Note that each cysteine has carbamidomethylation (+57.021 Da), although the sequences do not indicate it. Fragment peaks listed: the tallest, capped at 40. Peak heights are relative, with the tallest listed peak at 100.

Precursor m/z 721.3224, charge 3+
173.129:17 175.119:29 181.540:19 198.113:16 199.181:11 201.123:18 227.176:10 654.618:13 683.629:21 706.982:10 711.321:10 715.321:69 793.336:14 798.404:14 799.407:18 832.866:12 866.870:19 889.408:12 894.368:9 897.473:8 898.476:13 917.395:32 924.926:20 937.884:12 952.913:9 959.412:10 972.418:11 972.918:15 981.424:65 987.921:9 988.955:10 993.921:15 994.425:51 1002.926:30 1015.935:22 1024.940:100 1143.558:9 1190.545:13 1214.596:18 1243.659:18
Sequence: ISGATFSVGSGSVYAYGVMDR + a calcium ion in place of two protons (+37.947 Da) (site open)
Confidence in the match: 0.40
Other contenders: another sequence or form [0.60]
Marked peaks: a2 at 173.129, y1 at 175.119, b2 at 201.123, y19(3+) at 654.618, y20(3+) at 683.629, prec-H2O(3+) at 715.321, y15(2+) at 793.336, y16(2+) at 866.870, y17(2+) at 917.395, y18(2+) at 952.913, y19-H2O(2+) at 972.418, y19-NH3(2+) at 972.918, y19(2+) at 981.424, y20-H2O(2+) at 1015.935, y20(2+) at 1024.940

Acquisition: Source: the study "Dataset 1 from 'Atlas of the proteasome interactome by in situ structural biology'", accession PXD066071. The sample was prepared from Homo sapiens. Sample details: treatment: in situ SDA crosslinking with UV; fraction: SEC fraction 8. For digestion, trypsin was used. Measurements were performed with Orbitrap Eclipse as the instrument.